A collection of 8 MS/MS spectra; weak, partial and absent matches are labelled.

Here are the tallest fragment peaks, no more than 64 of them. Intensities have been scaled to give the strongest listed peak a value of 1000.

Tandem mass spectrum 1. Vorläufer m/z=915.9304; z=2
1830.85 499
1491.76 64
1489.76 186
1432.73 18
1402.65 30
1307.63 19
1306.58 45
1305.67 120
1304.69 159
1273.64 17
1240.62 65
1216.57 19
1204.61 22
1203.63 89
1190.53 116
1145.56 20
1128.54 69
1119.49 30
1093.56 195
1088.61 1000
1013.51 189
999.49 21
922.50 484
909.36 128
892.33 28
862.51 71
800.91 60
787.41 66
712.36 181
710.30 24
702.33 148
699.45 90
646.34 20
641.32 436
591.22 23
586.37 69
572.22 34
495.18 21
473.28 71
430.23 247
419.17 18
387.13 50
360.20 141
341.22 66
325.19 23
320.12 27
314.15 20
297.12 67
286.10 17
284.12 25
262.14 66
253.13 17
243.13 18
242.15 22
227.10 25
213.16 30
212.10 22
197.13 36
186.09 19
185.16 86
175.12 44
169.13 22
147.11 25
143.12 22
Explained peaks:
ion	m/z
y1	147.11
y2	262.14
int. PAD	284.12
int. DGF	320.12
int. NPL	325.19
b3	387.13
y4	430.23
b5	591.22
y6	641.32
y7	712.36
b8-NH3	892.33
b8	909.36
y9	922.50
y11	1093.56
b10	1119.49
b11	1190.53
y12	1240.62
p	1830.85
Call: C[+39.9949]KDGFFGNPLAPNPADK (confidence 70%)
Observed mass: 1829.846 Da

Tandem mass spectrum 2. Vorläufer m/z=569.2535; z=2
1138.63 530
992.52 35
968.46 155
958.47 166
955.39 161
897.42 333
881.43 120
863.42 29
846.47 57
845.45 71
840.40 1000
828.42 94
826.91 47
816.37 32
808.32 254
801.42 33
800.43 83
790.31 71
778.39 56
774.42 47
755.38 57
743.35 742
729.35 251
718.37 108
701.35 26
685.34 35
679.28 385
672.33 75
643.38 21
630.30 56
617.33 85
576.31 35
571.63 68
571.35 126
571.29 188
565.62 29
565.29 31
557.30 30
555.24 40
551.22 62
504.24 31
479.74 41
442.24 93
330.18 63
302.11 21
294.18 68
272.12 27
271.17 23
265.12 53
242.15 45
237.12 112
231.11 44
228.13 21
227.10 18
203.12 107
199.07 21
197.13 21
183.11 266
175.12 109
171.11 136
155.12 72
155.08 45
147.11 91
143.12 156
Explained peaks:
ion	m/z
a2	155.12
y1	175.12
b2	183.11
b3	330.18
y4	551.22
y6	679.28
y7-H2O	790.31
y7	808.32
y8	955.39
Call: [+26.0157]-VGFEGATC[+57.0215]DR (confidence 85%)
Organism: Homo sapiens
Observed mass: 1136.492 Da
Residues whose order the peaks leave open: V1-G2, G5-A6, T7-D9

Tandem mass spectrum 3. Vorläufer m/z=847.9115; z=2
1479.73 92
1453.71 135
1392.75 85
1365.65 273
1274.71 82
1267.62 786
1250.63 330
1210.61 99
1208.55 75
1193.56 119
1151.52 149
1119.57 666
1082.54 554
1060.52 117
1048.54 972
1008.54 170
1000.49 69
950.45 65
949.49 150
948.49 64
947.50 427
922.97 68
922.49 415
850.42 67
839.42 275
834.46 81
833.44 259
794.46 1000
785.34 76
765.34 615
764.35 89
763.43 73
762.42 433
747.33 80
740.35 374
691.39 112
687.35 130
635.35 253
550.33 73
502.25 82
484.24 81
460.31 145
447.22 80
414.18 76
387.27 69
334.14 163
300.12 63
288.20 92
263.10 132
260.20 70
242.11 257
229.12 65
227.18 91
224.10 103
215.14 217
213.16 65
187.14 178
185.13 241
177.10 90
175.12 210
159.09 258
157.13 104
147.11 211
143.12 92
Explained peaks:
ion	m/z
imm W	159.09
y1	175.12
b2-H2O	224.10
b2	242.11
y2	288.20
y3	387.27
y4	550.33
y6	794.46
y8	1082.54
y9	1210.61
y10	1267.62
y11	1453.71
Call: [+26.0157]-QSWGQC[+57.0215]QPFYVLR (confidence 85%)
Organism: Homo sapiens
Observed mass: 1693.808 Da
Residues whose order the peaks leave open: Q1-S2, C6-Q7, P8-F9

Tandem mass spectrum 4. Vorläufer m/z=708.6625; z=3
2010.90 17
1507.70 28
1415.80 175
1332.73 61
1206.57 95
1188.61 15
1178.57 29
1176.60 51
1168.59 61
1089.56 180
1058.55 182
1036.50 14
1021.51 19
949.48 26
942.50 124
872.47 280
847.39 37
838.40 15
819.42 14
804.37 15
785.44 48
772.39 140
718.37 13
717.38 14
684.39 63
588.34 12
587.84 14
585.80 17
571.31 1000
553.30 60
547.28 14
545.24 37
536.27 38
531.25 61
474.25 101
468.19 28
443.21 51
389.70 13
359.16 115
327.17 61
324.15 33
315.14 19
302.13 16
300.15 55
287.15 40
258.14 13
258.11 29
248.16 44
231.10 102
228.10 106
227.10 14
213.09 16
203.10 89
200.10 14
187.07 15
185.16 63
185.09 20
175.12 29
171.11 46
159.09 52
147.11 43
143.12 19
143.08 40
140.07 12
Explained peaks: none made
Call: unknown
Observed mass: 2122.966 Da

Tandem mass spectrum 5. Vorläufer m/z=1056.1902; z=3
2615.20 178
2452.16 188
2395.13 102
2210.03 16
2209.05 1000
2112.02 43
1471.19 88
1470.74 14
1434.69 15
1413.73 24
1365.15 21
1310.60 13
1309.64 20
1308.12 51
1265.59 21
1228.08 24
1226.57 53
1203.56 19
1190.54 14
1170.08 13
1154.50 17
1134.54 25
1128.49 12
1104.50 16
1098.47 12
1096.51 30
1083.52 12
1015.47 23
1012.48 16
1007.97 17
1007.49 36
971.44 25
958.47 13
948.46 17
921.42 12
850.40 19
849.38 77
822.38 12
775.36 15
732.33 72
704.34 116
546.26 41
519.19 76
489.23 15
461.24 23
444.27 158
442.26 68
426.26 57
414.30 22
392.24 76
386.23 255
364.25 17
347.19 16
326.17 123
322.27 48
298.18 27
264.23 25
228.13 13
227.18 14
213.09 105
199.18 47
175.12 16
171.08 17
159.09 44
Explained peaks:
ion	m/z
imm W	159.09
a2	199.18
int. PD	213.09
b2	227.18
int. LPD	326.17
y3	347.19
int. PDIY	489.23
int. PDIYGW	732.33
y7-NH3	775.36
y16++	971.44
y9	1012.48
y19-NH3++	1096.51
y21++	1226.57
y22++	1308.12
y18	2112.02
y19	2209.05
y20	2395.13
y21	2452.16
y22	2615.20
Call: LLPDIYGWPVATENWEQK[+14.0157]YGASWTAEK (confidence 20%); or LLPDIYGWPVATE[+14.0157]NWEQKYGASWTAEK (confidence 10%); or LLPDIYGWPVATENWE[+14.0157]QKYGASWTAEK (confidence 5%)
The fragments leave the site open.
Observed mass: 3165.549 Da

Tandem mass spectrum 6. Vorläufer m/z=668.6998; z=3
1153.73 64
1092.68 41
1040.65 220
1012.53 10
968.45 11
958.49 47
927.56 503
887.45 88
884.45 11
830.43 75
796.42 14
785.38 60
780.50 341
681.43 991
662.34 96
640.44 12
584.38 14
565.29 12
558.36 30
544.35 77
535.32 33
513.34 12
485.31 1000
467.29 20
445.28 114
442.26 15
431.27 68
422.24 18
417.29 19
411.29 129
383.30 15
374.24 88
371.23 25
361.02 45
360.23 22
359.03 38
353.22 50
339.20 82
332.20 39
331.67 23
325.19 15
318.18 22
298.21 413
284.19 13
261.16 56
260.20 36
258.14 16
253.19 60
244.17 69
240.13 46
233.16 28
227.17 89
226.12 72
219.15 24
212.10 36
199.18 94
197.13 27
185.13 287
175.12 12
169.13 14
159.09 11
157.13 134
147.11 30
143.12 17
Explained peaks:
ion	m/z
imm W	159.09
y1	175.12
y5++	331.67
y4	565.29
y5	662.34
y7	830.43
y8	887.45
y9	958.49
Call: LKGM[+15.9949]ALTVDVAGPAPWGFR isolated at M+2 (confidence 35%)
Observed mass: 2003.078 Da (M+2 peak)

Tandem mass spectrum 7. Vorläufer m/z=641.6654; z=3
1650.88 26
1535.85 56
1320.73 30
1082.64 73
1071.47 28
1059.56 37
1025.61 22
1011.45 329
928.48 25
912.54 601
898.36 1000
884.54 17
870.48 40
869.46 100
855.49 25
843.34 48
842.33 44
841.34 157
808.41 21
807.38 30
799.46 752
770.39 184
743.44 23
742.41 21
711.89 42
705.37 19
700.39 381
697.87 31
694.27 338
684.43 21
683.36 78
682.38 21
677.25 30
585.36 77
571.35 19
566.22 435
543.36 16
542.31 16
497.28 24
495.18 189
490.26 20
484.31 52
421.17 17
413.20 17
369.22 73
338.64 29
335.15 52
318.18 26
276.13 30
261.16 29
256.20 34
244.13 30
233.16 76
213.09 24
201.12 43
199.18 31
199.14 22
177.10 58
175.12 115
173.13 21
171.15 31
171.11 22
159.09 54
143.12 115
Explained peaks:
ion	m/z
int. IG-CO	143.12
int. IG	171.11
y1	175.12
a2	201.12
int. LK[+14.0157]	256.20
int. FQ	276.13
int. IGF	318.18
y2	335.15
y6++	421.17
b4	484.31
y3	495.18
y4	566.22
b5	585.36
y5-NH3	677.25
b6-H2O	682.38
b6-NH3	683.36
y5	694.27
b6	700.39
b7	799.46
y6	841.34
a8	884.54
y7	898.36
b8	912.54
y8	1011.45
b9	1025.61
b10	1082.64
Call: DLK[+14.0157]ITDVIIGFQAC[+57.0215]C[+57.0215]R (confidence 70%); or D[+14.0157]LKITDVIIGFQAC[+57.0215]C[+57.0215]R (confidence 15%)
The fragments leave the site open.
Organism: Homo sapiens
Observed mass: 1921.974 Da

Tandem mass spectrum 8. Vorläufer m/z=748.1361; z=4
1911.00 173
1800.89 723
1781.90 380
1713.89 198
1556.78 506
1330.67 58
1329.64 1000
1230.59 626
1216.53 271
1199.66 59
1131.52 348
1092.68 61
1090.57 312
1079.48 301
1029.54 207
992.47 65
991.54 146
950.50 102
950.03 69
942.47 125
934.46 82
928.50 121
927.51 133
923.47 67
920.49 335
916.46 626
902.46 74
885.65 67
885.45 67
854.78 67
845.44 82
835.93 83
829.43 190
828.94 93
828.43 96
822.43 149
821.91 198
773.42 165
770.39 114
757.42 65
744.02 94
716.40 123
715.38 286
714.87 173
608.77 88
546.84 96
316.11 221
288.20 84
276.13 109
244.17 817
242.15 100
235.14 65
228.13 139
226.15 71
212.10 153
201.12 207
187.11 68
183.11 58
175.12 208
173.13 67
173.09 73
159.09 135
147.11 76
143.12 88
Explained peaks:
ion	m/z
a2	173.09
y1	175.12
b3	316.11
y11++	608.77
y15++	821.91
b9	927.51
y10	1079.48
b10	1090.57
y11	1216.53
y17	1800.89
Call: AEDLVGK[+14.0157]SLYVSATVILHSGSDMVQAER (confidence 35%)
Observed mass: 2988.515 Da

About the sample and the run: Organism(s): Homo sapiens. The enzyme used for digestion was trypsin. MS instrument: Q Exactive.